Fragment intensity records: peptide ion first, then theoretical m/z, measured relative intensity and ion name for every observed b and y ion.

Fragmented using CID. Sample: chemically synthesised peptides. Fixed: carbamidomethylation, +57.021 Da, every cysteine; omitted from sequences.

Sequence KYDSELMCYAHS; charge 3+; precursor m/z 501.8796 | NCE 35
Peak: 239.108 / 0.03 y4++
Peak: 243.109 / 0.06 y2+
Peak: 292.166 / 0.02 b2+
Peak: 312.137 / 0.02 b5++
Peak: 314.146 / 0.12 y3+
Peak: 319.124 / 0.37 y5++
Peak: 368.679 / 0.12 b6++
Peak: 384.644 / 0.45 y6++
Peak: 407.193 / 0.02 b3+
Peak: 434.199 / 0.31 b7++
Peak: 441.186 / 0.12 y7++
Peak: 477.209 / 0.40 y4+
Peak: 494.225 / 0.11 b4+
Peak: 505.707 / 0.02 y8++
Peak: 514.215 / 0.31 b8++
Peak: 549.223 / 0.02 y9++
Peak: 595.746 / 0.09 b9++
Peak: 606.737 / 0.03 y10++
Peak: 623.267 / 0.31 b5+
Peak: 631.265 / 0.17 b10++
Peak: 637.240 / 1.00 y5+
Peak: 688.268 / 0.04 y11++
Peak: 699.794 / 0.19 b11++
Peak: 736.351 / 0.81 b6+
Peak: 768.280 / 0.27 y6+
Peak: 867.392 / 0.17 b7+
Peak: 881.364 / 0.02 y7+
Peak: 1027.422 / 0.02 b8+

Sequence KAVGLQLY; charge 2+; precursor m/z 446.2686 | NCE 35
Peak: 182.081 / 0.63 y1+
Peak: 200.139 / 0.03 b2+
Peak: 295.165 / 0.30 y2+
Peak: 299.208 / 0.18 b3+
Peak: 356.229 / 0.25 b4+
Peak: 423.224 / 0.50 y3+
Peak: 469.313 / 0.46 b5+
Peak: 536.308 / 0.02 y4+
Peak: 593.329 / 0.10 y5+
Peak: 597.372 / 0.43 b6+
Peak: 692.398 / 0.08 y6+
Peak: 710.456 / 1.00 b7+

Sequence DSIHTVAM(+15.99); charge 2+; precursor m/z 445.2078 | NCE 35
Peak: 166.053 / 0.57 y1+
Peak: 203.066 / 0.04 b2+
Peak: 227.108 / 0.01 b4++
Peak: 237.090 / 0.51 y2+
Peak: 287.636 / 0.01 y5++
Peak: 316.150 / 0.02 b3+
Peak: 327.166 / 0.09 b6++
Peak: 336.159 / 0.03 y3+
Peak: 344.178 / 0.02 y6++
Peak: 362.685 / 0.06 b7++
Peak: 387.694 / 0.04 y7++
Peak: 437.206 / 0.61 y4+
Peak: 453.209 / 0.04 b4+
Peak: 554.257 / 0.04 b5+
Peak: 574.265 / 0.09 y5+
Peak: 653.325 / 0.44 b6+
Peak: 687.349 / 0.09 y6+
Peak: 724.362 / 1.00 b7+

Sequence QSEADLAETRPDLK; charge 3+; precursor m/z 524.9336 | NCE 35
Peak: 260.197 / 1.00 y2+
Peak: 365.216 / 0.18 y6++
Peak: 429.738 / 0.15 y7++
Peak: 465.256 / 0.32 y8++
Peak: 472.277 / 0.05 y4+
Peak: 521.798 / 0.02 y9++
Peak: 551.262 / 0.05 b10++
Peak: 579.312 / 0.50 y10++
Peak: 599.789 / 0.05 b11++
Peak: 614.830 / 0.35 y11++
Peak: 657.302 / 0.30 b12++
Peak: 679.352 / 0.25 y12++
Peak: 713.844 / 0.05 b13++
Peak: 722.868 / 0.05 y13++